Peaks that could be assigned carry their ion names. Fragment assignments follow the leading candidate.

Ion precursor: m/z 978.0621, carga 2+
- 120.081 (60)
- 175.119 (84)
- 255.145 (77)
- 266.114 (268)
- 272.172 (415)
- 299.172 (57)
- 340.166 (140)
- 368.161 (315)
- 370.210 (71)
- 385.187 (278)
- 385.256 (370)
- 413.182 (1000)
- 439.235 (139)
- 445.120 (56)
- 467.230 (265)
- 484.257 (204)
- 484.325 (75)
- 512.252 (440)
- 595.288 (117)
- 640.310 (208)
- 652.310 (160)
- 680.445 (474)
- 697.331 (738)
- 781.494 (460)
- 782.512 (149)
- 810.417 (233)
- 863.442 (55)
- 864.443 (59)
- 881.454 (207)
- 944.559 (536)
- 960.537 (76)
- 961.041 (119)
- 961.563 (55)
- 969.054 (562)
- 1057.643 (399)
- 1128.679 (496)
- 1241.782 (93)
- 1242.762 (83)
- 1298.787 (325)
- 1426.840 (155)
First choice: no confident match

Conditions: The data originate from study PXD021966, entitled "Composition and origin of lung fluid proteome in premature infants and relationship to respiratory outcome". Organism of origin: Homo sapiens. Global proteomics of tracheal aspirate and plasma from intubated extremely premature infants with lung injury, to find the composition and origin of lung fluid proteins and candidate biomarkers of later respiratory outcome. This deposit contains tracheal aspirate and plasma runs from different infants. Proteolysis was carried out with trypsin. Acquisition: HCD on Q Exactive.